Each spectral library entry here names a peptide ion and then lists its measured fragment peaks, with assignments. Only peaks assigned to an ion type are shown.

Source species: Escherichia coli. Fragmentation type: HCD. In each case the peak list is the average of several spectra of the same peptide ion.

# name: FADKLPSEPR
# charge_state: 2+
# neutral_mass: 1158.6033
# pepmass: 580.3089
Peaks
#1 585.299 (1000) "y5"
#2 272.171 (420) "y2"
#3 698.383 (280) "y6"
#4 86.097 (278) "Imm-L/I"
#5 575.318 (237) "b5"
#6 244.129 (222) "internal-DK"
#7 120.081 (212) "Imm-F"
#8 191.118 (129) "a2"
#9 84.081 (123) "Imm-K-NH3"
#10 557.309 (115) "b5-H2O"
#11 219.113 (114) "b2"
#12 941.505 (104) "y8"
#13 175.119 (101) "y1"
#14 462.235 (100) "b4"
#15 334.139 (96) "b3"
#16 826.477 (69) "y7"
#17 357.213 (52) "internal-DKL"
#18 84.045 (50) "Imm-E-H2O"
#19 547.324 (48) "a5"
#20 315.166 (47) "internal-ADK"
#21 255.145 (46) "y2-NH3"
#22 428.251 (42) "internal-ADKL"
#23 506.774 (38) "y9++"
#24 471.257 (34) "y8++"
#25 413.742 (33) "y7++"
#26 888.446 (32) "b8"
#27 488.243 (27) "y4"
#28 568.273 (21) "y5-NH3"
#29 444.224 (20) "b4-H2O"
#30 102.055 (19) "Imm-E"
#31 571.309 (19) "p-H2O++"
#32 1012.541 (18) "y9"
Confidence: high, 99%

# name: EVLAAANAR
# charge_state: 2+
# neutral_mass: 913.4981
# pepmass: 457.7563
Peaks
#1 86.097 (1000) "Imm-L/I"
#2 201.123 (545) "a2"
#3 573.310 (442) "y6"
#4 502.273 (400) "y5"
#5 72.081 (320) "Imm-V"
#6 686.394 (280) "y7"
#7 229.118 (218) "b2"
#8 431.236 (193) "y4"
#9 324.192 (149) "b3-H2O"
#10 175.119 (97) "y1"
#11 157.133 (87) "internal-LA-CO"
#12 185.128 (83) "internal-LA"
#13 102.055 (76) "a1"
#14 211.107 (75) "b2-H2O"
#15 360.199 (51) "y3"
#16 84.045 (46) "Imm-E-H2O"
#17 185.165 (40) "internal-VL-CO"
#18 395.228 (34) "b4-H2O"
#19 115.087 (33) "internal-AA-CO"
#20 343.170 (33) "y3-NH3"
#21 342.203 (32) "b3"
#22 143.082 (31) "internal-AA"
#23 246.156 (25) "y2"
#24 158.092 (23) "y1-NH3"
#25 213.160 (20) "internal-VL"
#26 414.207 (19) "y4-NH3"
#27 256.166 (17) "internal-LAA"
Confidence: high, 99%